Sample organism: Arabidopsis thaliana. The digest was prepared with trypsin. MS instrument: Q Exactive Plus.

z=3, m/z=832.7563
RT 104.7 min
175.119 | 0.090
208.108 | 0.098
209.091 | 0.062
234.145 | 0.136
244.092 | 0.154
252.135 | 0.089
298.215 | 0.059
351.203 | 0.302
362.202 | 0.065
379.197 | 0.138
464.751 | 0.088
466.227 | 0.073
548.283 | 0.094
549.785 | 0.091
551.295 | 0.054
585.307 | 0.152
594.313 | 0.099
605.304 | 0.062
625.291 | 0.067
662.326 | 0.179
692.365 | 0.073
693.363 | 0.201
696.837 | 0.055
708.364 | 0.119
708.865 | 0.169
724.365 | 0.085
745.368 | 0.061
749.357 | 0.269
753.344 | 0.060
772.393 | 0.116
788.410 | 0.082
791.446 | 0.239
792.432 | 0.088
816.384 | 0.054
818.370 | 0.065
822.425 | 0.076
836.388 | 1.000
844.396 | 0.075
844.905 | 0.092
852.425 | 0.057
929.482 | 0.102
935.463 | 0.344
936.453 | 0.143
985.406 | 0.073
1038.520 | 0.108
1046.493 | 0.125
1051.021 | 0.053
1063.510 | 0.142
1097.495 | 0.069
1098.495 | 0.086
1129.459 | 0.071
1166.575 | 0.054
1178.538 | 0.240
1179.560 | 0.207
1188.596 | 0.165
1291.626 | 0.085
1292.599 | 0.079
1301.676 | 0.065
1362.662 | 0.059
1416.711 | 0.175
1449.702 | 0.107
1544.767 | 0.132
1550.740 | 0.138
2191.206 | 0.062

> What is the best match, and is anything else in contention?
QPAVSNLVHTSALDQVSSGGWQSK
How sure: 99%
Runners-up: none

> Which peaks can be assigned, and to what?
234.145: y2
362.202: y3
548.283: y4
605.304: y5
662.326: y6
749.357: y7
836.388: y8
935.463: y9
1063.510: y10
1178.538: y11
1291.626: y12
1362.662: y13
1449.702: y14
1550.740: y15
844.396: y16^2+
1051.021: y20^2+
818.370: y8-H2O
1046.493: y10-NH3
208.108: b2-H2O
209.091: b2-NH3
379.197: b4-NH3
466.227: b5-NH3
692.365: b7-H2O
693.363: b7-NH3
791.446: b8-H2O
792.432: b8-NH3
929.482: b9-NH3
464.751: b9-H2O^2+
1188.596: b12-NH3
594.313: b12-H2O^2+
1301.676: b13-NH3
1416.711: b14-NH3
708.364: b14-H2O^2+
708.865: b14-NH3^2+
1544.767: b15-NH3
772.393: b15-H2O^2+
822.425: b16-NH3^2+
1166.575: b23-H2O^2+
244.092: DQ internal
844.905: y16^2+ isotope

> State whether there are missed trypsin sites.
No missed sites.

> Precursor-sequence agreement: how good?
The calculated value is m/z 832.7541, and the resulting error is +2.6 ppm.

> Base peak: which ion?
Peak m/z 836.388 -> y8: the last 8 residues (SSGGWQSK), charge 1+.